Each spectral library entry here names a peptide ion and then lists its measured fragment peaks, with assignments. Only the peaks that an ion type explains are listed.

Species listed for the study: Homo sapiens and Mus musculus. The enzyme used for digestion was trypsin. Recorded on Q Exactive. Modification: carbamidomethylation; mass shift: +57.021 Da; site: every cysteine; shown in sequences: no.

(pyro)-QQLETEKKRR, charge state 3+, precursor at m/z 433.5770
[102.06, 10] immonium E; [175.12, 20] y1; [212.10, 22] a2; [240.10, 39] b2; [294.21, 17] y4^2+; [353.18, 6] b3; [353.88, 7] y8^3+; [358.73, 11] y5^2+
[409.25, 72] y6^2+; [427.57, 9] p-H2O^3+; [427.90, 45] p-NH3^3+; [464.77, 23] y7-H2O^2+; [473.77, 100] y7^2+; [521.80, 8] y8-NH3^2+; [530.32, 92] y8^2+
Reliability: 99%

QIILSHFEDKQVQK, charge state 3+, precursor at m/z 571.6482
[120.08, 21] immonium F; [129.10, 100] y1-H2O; [130.09, 14] y1-NH3; [147.11, 23] y1; [214.15, 30] a2; [224.14, 14] b2-H2O; [242.15, 21] b2; [257.16, 9] y2-H2O
[258.15, 10] y2-NH3; [275.17, 8] y2; [338.21, 10] b3-NH3; [565.64, 57] p-H2O^3+; [579.80, 20] y9^2+; [623.31, 37] y10^2+; [661.35, 9] b11-H2O^2+; [679.85, 33] y11^2+
[728.39, 17] y6-NH3; [736.40, 39] y12^2+; [745.42, 8] y6; [857.43, 8] y7-NH3; [874.46, 12] y7; [1021.53, 15] y8
Reliability: 99%

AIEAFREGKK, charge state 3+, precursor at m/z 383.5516
[84.04, 3] immonium E-H2O; [84.08, 36] immonium K-NH3; [86.10, 75] immonium L/I; [101.11, 4] immonium K; [102.05, 4] immonium E; [120.08, 7] immonium F; [129.10, 58] y1-H2O; [130.09, 17] y1-NH3
[147.11, 29] y1; [157.13, 100] a2; [173.09, 6] internal EA-CO; [185.13, 17] b2; [201.09, 3] internal EA; [332.23, 3] y3; [409.24, 2] y7-H2O^2+; [418.24, 16] y7^2+
[473.76, 33] y8-H2O^2+; [482.76, 69] y8^2+; [539.31, 11] y9^2+; [764.44, 4] y6; [835.48, 4] y7
Reliability: 99%

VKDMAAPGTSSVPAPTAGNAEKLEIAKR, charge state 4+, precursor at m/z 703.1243
[256.13, 4] internal PGT; [318.11, 3] internal DMA; [343.16, 3] internal PGTS; [436.22, 3] b9^2+; [487.33, 3] y4; [499.95, 16] y14^3+; [500.28, 20] y14^3+ M+1; [514.25, 4] b11-H2O^2+
[555.98, 10] y16^3+; [614.85, 2] y11^2+; [616.30, 13] b6; [650.37, 7] y12^2+; [700.89, 5] y13^2+; [740.41, 3] y14-H2O^2+; [740.91, 6] y14-NH3^2+; [749.42, 68] y14^2+
[784.94, 10] y15^2+; [824.96, 6] y16-NH3^2+; [833.46, 88] y16^2+; [833.97, 100] y16^2+ M+1; [857.55, 3] y7; [871.44, 4] b9; [986.60, 3] y8; [1027.48, 13] b11-H2O
[1045.49, 9] b11; [1057.63, 3] y9; [1126.56, 3] b12-H2O; [1144.56, 10] b12; [1228.70, 6] y11; [1299.75, 3] y12; [1400.79, 2] y13; [1497.83, 3] y14
Reliability: 99%

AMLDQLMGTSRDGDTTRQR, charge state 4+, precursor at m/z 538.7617
[175.09, 50] a2; [175.12, 5] y1; [201.12, 16] internal LD-CO; [203.08, 27] b2; [229.12, 8] internal LD; [244.09, 12] internal DQ; [331.19, 33] y5^2+; [357.18, 13] internal LDQ
[417.21, 27] y7^2+; [450.55, 6] y12^3+; [494.23, 19] y13^3+; [531.93, 21] y14^3+; [574.61, 44] y15^3+; [587.78, 2] y10-NH3^2+; [612.96, 76] y16^3+; [650.65, 100] y17^3+
[666.32, 5] y12-H2O^2+; [666.81, 14] y12-NH3^2+; [675.33, 13] y12^2+; [694.33, 6] y18^3+; [731.84, 7] y13-H2O^2+; [732.33, 13] y13-NH3^2+; [740.85, 16] y13^2+; [788.38, 3] y14-H2O^2+
[788.88, 8] y14-NH3^2+; [797.39, 8] y14^2+; [852.91, 3] y15-NH3^2+; [861.42, 3] y15^2+; [909.92, 3] y16-H2O^2+; [910.42, 5] y16-NH3^2+; [918.93, 4] y16^2+
Reliability: 99%